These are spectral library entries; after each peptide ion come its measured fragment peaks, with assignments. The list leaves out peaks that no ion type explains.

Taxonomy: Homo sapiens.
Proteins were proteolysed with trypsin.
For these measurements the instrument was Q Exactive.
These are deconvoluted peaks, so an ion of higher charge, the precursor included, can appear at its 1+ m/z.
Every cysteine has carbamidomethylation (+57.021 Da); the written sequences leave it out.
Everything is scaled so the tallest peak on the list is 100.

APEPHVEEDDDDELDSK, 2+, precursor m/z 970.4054
129.103 32 y1-H2O
130.087 14 y1-NH3
141.103 24 a2
147.114 24 y1
169.099 23 b2
199.110 7 internal-PE-CO
207.126 21 internal-PH-CO
209.141 9 internal-HV-CO
216.136 16 y2-H2O
227.104 20 internal-PE
234.147 95 y2
235.121 94 internal-PH
237.136 12 internal-HV
245.079 6 internal-ED
280.132 9 b3-H2O
298.142 14 b3
334.190 18 internal-PHV
349.174 45 y3
461.217 7 internal-PEPH
462.261 18 y4
463.230 13 internal-EPHV
504.261 11 a5
532.255 22 b5
573.293 7 y5-H2O
591.302 17 y5
603.329 22 a6
631.324 22 b6
706.331 13 y6
760.367 11 b7
936.386 12 y8
1004.440 6 b9
1051.414 9 y9
1119.470 7 b10
1163.432 10 y10-NH3
1180.460 12 y10
1234.493 10 b11
1291.485 22 y11-H2O
1309.502 48 y11
1349.519 40 b12
1390.557 10 y12-H2O
1408.563 76 y12
1478.572 31 b13
1545.631 50 y13
1624.673 13 y14-H2O
1642.682 100 y14
1706.680 13 b15
1753.720 6 y15-H2O
1868.778 6 y16
Estimated confidence: firm

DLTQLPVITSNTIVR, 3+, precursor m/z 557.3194
175.120 41 y1
201.125 100 a2
229.120 33 b2
274.189 10 y2
310.214 13 internal-LPV
312.156 19 b3-H2O
314.209 31 internal-VIT
329.186 12 internal-NTI
330.169 9 b3
343.201 10 internal-LTQ
387.275 10 y3
440.217 9 b4-H2O
458.229 13 b4
488.322 15 y4
571.312 11 b5
602.367 24 y5
689.398 60 y6
790.446 86 y7
903.535 40 y8
1002.599 10 y9
1099.651 24 y10
Estimated confidence: firm

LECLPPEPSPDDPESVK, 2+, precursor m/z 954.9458
129.104 30 y1-H2O
130.087 10 y1-NH3
133.044 33 immonium C(cam)
147.114 28 y1
215.141 9 a2
243.136 24 b2
324.158 27 internal-PPE
328.116 7 internal-PDD
333.216 9 y3
403.167 62 b3
512.203 9 internal-PSPDD
559.312 73 y5
674.340 11 y6
688.326 7 y13-H2O^2
886.423 25 y8
1070.506 38 y10
1296.611 23 y12
1393.659 100 y13
Estimated confidence: firm